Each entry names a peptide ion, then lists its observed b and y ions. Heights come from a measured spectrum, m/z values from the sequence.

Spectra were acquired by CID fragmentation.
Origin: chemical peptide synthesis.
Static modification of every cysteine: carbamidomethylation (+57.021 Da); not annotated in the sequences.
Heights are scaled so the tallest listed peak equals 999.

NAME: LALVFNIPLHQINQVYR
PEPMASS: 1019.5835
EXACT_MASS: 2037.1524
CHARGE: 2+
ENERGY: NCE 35
# mz,rel_int,Ion
1267.69,999,y(10)
920.49,108,y(7)
1057.55,100,y(8)
821.45,88,y(13)++
1380.77,77,y(11)
771.48,65,b(7)
1494.82,62,y(12)
792.44,60,y(6)
1641.89,53,y(13)
679.35,48,y(5)
658.39,43,b(6)
1118.67,36,b(10)
1246.73,27,b(11)
1359.81,25,b(12)
1170.64,24,y(9)
634.35,21,y(10)++
680.41,17,b(12)++
690.89,15,y(11)++
565.31,14,y(4)
437.25,13,y(3)
1700.98,12,b(15)
529.28,12,y(8)++
747.91,12,y(12)++
397.28,11,b(4)
338.18,10,y(2)
981.61,10,b(9)
544.35,10,b(5)
1864.05,10,b(16)
1601.92,9,b(14)
1473.86,8,b(13)
298.21,7,b(3)
868.53,7,b(8)
963.04,6,y(16)++
1740.95,5,y(14)
737.43,4,b(13)++
932.53,3,b(16)++
801.46,1,b(14)++
1854.04,1,y(15)
1925.08,1,y(16)

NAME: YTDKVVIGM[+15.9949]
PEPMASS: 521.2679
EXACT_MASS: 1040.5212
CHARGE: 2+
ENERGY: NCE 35
# mz,rel_int,Ion
336.16,999,y(3)
223.07,977,y(2)
265.12,278,b(2)
166.05,248,y(1)
435.23,228,y(4)
508.24,123,b(4)
380.15,47,b(3)
438.74,40,b(8)++
439.74,21,y(8)++
410.23,5,b(7)++
389.21,4,y(7)++
353.69,2,b(6)++
304.16,1,b(5)++

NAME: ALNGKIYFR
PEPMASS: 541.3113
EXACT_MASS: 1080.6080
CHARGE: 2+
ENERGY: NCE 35
# mz,rel_int,Ion
449.25,999,y(7)++
598.33,632,y(4)
485.25,389,y(3)
897.49,288,y(7)
783.45,283,y(6)
505.79,242,y(8)++
726.43,123,y(5)
597.37,109,b(6)
322.19,88,y(2)
185.13,64,b(2)
484.29,62,b(5)
356.19,55,b(4)
175.12,54,y(1)
907.50,52,b(8)
392.23,51,y(6)++
760.44,39,b(7)
363.72,36,y(5)++
299.17,33,b(3)
299.19,33,b(6)++
454.26,21,b(8)++
1010.58,1,y(8)

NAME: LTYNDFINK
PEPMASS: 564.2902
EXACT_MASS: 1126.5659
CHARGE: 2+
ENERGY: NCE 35
# mz,rel_int,Ion
913.44,999,y(7)
457.22,257,y(7)++
750.38,249,y(6)
215.14,220,b(2)
636.34,169,y(5)
521.31,154,y(4)
261.16,130,y(2)
261.16,130,y(4)++
1014.49,123,y(8)
507.75,114,y(8)++
374.24,76,y(3)
607.27,75,b(5)
492.25,74,b(4)
867.42,65,b(7)
981.47,53,b(8)
754.34,35,b(6)
378.20,14,b(3)

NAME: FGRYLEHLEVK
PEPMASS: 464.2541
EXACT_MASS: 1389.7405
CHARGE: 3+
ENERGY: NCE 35
# mz,rel_int,Ion
573.29,999,b(9)++
246.18,222,y(2)
452.23,219,b(7)++
508.77,193,b(8)++
622.82,175,b(10)++
488.31,106,y(4)
766.39,87,b(6)
313.19,80,y(5)++
625.37,62,y(5)
637.35,40,b(5)
147.11,29,y(1)
375.22,23,y(3)
903.45,23,b(7)
383.70,17,b(6)++
754.41,15,y(6)
361.20,11,b(3)
524.26,6,b(4)
377.71,6,y(6)++
593.83,5,y(9)++
319.18,4,b(5)++
434.25,4,y(7)++
515.78,4,y(8)++
1016.53,3,b(8)
205.10,2,b(2)
188.12,1,y(3)++
1145.57,1,b(9)
181.10,1,b(3)++
867.49,1,y(7)
1030.56,1,y(8)

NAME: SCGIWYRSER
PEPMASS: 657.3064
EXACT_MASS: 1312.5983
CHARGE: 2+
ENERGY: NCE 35
# mz,rel_int,Ion
1139.49,999,b(9)
604.25,421,b(5)
391.19,339,y(3)
533.78,333,y(8)++
305.09,318,b(3)
1010.45,283,b(8)
547.29,239,y(4)
304.16,199,y(2)
767.32,181,b(6)
923.42,178,b(7)
570.25,167,b(9)++
418.18,164,b(4)
448.72,144,y(6)++
248.07,136,b(2)
505.26,127,y(7)++
505.73,127,b(8)++
896.44,100,y(6)
1066.54,90,y(8)
710.36,71,y(5)
1009.52,49,y(7)
462.21,29,b(7)++

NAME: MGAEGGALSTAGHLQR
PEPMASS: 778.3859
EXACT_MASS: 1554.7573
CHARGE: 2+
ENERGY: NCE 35
# mz,rel_int,Ion
869.46,999,y(8)
982.54,576,y(9)
610.34,467,y(5)
681.38,313,y(6)
1167.62,284,y(12)
782.43,222,y(7)
584.32,209,y(12)++
553.32,183,y(4)
648.84,177,y(13)++
1110.60,161,y(11)
1053.58,160,y(10)
684.35,156,y(14)++
1140.51,151,b(13)
712.87,147,y(15)++
687.31,143,b(8)
416.26,142,y(3)
1253.59,130,b(14)
1381.65,102,b(15)
303.18,99,y(2)
574.23,77,b(7)
389.15,49,b(4)
946.43,48,b(11)
260.11,32,b(3)
1296.67,27,y(13)
1003.45,26,b(12)
875.39,21,b(10)
503.19,18,b(6)
446.17,18,b(5)
527.29,15,y(10)++
627.30,13,b(14)++
435.23,12,y(8)++
491.78,10,y(9)++
1367.70,5,y(14)
691.33,5,b(15)++
1424.72,4,y(15)

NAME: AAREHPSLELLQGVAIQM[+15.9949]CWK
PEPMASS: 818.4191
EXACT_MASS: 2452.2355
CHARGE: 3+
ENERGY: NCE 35
# mz,rel_int,Ion
786.93,999,b(15)++
751.41,844,b(14)++
673.36,505,b(12)++
701.88,407,b(13)++
952.44,397,y(7)
843.47,372,b(16)++
907.50,328,b(17)++
768.32,319,y(5)
1108.53,299,y(9)
881.40,254,y(6)
640.26,180,y(4)
981.02,173,b(18)++
609.34,166,b(11)++
496.25,160,b(9)++
552.79,134,b(10)++
565.28,106,b(5)
1051.51,95,y(8)
618.80,90,y(10)++
1061.03,88,b(19)++
1236.59,88,y(10)
493.22,70,y(3)
1217.66,57,b(11)
944.99,50,y(16)++
991.50,48,b(9)
1104.58,44,b(10)
554.77,43,y(9)++
662.34,42,b(6)
526.26,39,y(8)++
1013.52,39,y(17)++
796.40,28,y(13)++
749.37,27,b(7)
675.34,27,y(11)++
852.94,26,y(14)++
476.72,24,y(7)++
862.45,22,b(8)
1156.09,21,y(19)++
333.19,21,y(2)
1349.67,20,y(11)
1345.72,19,b(12)
441.20,15,y(6)++
1402.74,15,b(13)
428.23,14,b(4)
375.19,13,b(7)++
1462.75,12,y(12)
896.46,10,y(15)++
283.15,6,b(5)++
299.18,5,b(3)
1501.81,5,b(14)
1572.85,4,b(15)
1191.61,3,y(20)++
1685.93,2,b(16)